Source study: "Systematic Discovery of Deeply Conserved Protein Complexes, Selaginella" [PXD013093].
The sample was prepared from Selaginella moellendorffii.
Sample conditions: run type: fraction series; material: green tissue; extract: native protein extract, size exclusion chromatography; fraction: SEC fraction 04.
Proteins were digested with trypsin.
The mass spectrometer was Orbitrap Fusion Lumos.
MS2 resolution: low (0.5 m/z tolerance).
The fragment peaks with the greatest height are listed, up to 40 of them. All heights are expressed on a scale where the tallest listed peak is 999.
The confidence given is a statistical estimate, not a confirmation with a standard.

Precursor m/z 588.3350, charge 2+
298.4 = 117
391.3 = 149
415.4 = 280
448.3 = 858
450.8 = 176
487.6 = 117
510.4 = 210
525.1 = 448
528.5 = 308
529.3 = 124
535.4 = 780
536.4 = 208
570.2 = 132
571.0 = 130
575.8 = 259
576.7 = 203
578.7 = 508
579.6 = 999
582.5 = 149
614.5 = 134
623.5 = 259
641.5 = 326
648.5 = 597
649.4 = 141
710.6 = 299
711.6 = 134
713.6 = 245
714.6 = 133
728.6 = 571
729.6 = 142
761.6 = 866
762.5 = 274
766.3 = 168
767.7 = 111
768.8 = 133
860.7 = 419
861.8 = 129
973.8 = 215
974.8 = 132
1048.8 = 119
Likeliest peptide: TTIVILSGSER (prob. 0.99)
Mods: none
Formula: C50H90N14O18
Calculated mass: 1174.6558 Da
Intensity explained: 74%
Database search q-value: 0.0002
Measured neutral mass: 1174.655 Da
Order not shown by the fragments: S9-R11
Explained peaks:
391.3,y3
448.3,y4
535.4,y5
648.5,y6
761.6,y7
860.7,y8
973.8,y9
487.6,y9²⁺
415.4,b4
528.5,b5
641.5,b6
728.6,b7
298.4,b3-H2O
510.4,b5-H2O
623.5,b6-H2O
710.6,b7-H2O
579.6,parent-H2O²⁺
529.3,b5 13C
536.4,y5 13C
649.4,y6 13C
711.6,b7-H2O 13C
729.6,b7 13C
762.5,y7 13C
861.8,y8 13C
974.8,y9 13C